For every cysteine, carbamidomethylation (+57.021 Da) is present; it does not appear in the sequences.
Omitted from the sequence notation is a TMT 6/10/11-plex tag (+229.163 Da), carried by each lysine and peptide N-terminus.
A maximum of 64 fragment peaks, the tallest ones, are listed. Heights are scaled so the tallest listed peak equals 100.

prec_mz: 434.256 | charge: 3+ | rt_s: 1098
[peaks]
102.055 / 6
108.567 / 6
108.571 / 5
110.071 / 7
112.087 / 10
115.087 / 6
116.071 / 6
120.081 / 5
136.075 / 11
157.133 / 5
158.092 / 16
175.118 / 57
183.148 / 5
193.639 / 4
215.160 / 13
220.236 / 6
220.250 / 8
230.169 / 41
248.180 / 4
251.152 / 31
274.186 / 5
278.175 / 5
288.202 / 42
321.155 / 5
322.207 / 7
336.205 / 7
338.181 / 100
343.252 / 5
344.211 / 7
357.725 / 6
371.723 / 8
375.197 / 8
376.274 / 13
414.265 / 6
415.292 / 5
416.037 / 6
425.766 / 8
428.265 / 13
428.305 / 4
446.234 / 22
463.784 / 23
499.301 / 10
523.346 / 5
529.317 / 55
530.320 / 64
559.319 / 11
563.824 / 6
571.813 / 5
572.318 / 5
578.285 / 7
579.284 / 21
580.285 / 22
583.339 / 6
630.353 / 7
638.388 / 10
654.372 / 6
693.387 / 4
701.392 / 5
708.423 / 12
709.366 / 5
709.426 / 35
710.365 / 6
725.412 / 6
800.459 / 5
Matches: {"RDVAALAAER": "99%"}
PTMs: only the fixed ones
Elemental formula: C52[13C]4H98N17[15N]O17
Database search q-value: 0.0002
Protein: tRNA(Ile)-lysidine synthase (tilS, A0ABX6NC56)
Taxon: Oceanidesulfovibrio marinus
Observed mass: 1299.746 Da
Ions assigned: {"imm(E)": 102.055, "imm(R-NH3)": 112.087, "y1-NH3": 158.092, "y1": 175.118, "b1^2+": 193.639, "cleaved tag": 230.169, "b2^2+": 251.152, "b4^2+": 336.205, "b5^2+": 371.723, "y3": 375.197, "b6^2+": 428.265, "y4": 446.234, "b7^2+": 463.784, "b8^2+": 499.301, "y5": 559.319, "b9^2+": 563.824, "b3-NH3": 583.339, "y6": 630.353, "b4-NH3": 654.372, "y7": 701.392, "b5-NH3": 725.412, "y8": 800.459}

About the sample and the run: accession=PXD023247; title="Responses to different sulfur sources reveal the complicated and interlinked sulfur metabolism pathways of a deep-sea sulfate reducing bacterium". Organism(s): Oceanidesulfovibrio marinus. Sample conditions: run type: fraction series; strain: CS1; material: cells. The digestion used trypsin. MS instrument: Q Exactive Plus | fragmentation: HCD.